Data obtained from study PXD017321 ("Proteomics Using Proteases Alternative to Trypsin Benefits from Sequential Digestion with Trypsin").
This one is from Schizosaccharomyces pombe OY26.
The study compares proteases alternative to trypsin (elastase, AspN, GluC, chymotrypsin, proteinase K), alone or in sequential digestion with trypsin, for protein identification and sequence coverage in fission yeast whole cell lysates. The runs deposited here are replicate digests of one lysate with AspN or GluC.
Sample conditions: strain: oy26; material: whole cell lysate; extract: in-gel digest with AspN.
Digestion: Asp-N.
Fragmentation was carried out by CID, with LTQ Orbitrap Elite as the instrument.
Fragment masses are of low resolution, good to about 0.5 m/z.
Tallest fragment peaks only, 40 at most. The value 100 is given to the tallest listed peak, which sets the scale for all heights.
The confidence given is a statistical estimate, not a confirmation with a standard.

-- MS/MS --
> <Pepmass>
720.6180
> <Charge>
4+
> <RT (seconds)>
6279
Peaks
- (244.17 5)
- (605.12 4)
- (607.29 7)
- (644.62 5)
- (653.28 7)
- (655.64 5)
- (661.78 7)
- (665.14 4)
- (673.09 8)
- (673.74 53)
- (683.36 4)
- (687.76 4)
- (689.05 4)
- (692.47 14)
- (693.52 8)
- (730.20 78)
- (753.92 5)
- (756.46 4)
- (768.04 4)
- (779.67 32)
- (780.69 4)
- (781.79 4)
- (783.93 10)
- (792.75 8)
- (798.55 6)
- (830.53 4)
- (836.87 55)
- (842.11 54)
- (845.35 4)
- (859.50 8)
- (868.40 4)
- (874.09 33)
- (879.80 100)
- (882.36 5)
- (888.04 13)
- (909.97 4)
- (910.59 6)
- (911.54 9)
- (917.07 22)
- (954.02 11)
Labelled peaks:
y12^2: 673.74
y13^2 +I: 730.20
y14^2 +V: 779.67
y15^2 +N: 836.87
y16^2 +F: 909.97
y17^2 +S: 954.02
y22^3: 842.11
y23^3 +I: 879.80
b2 +DQ: 244.17
b11^2: 661.78
b13^2 +VI: 768.04
b23^3: 888.04
b24^3 +S: 917.07
Possible peptides: {"DQIMDHSFSFNVIPPRYRLSGLSSL": "99%"}
Mods: none
Elemental formula: C129H199N35O38S
Theoretical neutral mass: 2878.4436 Da
Cleavages seen: 10 of 24
Protein: Probable 5-methyltetrahydropteroyltriglutamate--homocysteine methyltransferase (met26, Q9UT19)
Position in protein: 67-91
Organism: Schizosaccharomyces pombe
Measured neutral mass: 2878.443 Da
Residues whose order the peaks leave open: D1-Q2, M4-F8, P14-S23